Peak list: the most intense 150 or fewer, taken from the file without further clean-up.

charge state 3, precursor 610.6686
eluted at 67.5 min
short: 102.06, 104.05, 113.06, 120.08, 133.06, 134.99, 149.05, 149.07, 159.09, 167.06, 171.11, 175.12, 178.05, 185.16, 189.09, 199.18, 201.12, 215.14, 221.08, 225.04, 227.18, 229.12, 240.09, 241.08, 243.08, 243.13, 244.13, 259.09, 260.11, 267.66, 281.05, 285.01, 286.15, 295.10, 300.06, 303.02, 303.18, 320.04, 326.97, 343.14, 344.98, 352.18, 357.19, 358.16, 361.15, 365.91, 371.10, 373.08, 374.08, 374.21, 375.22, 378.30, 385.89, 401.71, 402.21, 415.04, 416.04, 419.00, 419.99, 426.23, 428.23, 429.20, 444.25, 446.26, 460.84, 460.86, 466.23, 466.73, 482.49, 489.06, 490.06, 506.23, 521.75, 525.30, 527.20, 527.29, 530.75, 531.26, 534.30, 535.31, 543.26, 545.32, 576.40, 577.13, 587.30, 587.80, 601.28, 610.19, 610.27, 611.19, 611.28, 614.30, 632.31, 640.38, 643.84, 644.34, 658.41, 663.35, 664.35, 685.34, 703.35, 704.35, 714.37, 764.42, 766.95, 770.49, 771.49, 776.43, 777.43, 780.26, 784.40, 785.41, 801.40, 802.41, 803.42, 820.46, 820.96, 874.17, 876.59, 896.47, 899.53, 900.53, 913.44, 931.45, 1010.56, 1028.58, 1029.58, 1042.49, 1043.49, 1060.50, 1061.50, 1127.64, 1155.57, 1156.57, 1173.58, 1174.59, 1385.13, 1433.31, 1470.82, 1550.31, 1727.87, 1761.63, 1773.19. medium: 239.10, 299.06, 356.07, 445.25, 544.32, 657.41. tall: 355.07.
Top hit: MQTVTAAVEELLVAAQR [very strong, 99%]
Modified residues: none
Molecular formula: C78H136N22O26S
Calculated monoisotopic mass: 1828.9717 Da
Mass error: +6.7 ppm
Intensity explained: 37%
Bonds covered: 13 of 16
Protein: Growth arrest and DNA damage-inducible protein GADD45 beta (GADD45B, O75293)
Position in protein: 16-32
Organism: Homo sapiens
Order taken from the database: M1-Q2, V4-A6
What each peak is:
* 175.12 = y1
* 303.18 = y2
* 374.21 = y3
* 445.25 = y4
* 544.32 = y5
* 657.41 = y6
* 770.49 = y7
* 899.53 = y8
* 1028.58 = y9
* 1127.64 = y10
* 260.11 = b2
* 361.15 = b3
* 632.31 = b6
* 703.35 = b7
* 802.41 = b8
* 931.45 = b9
* 1060.50 = b10
* 1173.58 = b11
* 286.15 = y2-17
* 357.19 = y3-17
* 428.23 = y4-17
* 527.29 = y5-17
* 640.38 = y6-17
* 1010.56 = y9-18
* 777.43 = y15-17^2
* 243.08 = b2-17
* 343.14 = b3-18
* 543.26 = b5-18
* 614.30 = b6-18
* 685.34 = b7-18
* 784.40 = b8-18
* 913.44 = b9-18
* 1042.49 = b10-18
* 1155.57 = b11-18
* 244.13 = int. TAA
* 358.16 = int. VEE
* 429.20 = int. AVEE
* 102.06 = immonium E
* 104.05 = immonium M
* 375.22 = y3 isotope
* 446.26 = y4 isotope
* 545.32 = y5 isotope
* 658.41 = y6 isotope
* 704.35 = b7 isotope
* 771.49 = y7 isotope
* 785.41 = b8-18 isotope
* 803.42 = b8 isotope
* 900.53 = y8 isotope
* 1029.58 = y9 isotope
* 1043.49 = b10-18 isotope
* 1061.50 = b10 isotope
* 1156.57 = b11-18 isotope
* 1174.59 = b11 isotope

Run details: Sampled organism(s): Homo sapiens. Experimental condition: strain: U2OS; material: cells; method: Q Exactive HF; fraction: F5. Cleavage enzyme: trypsin. Fragment ions were generated by HCD.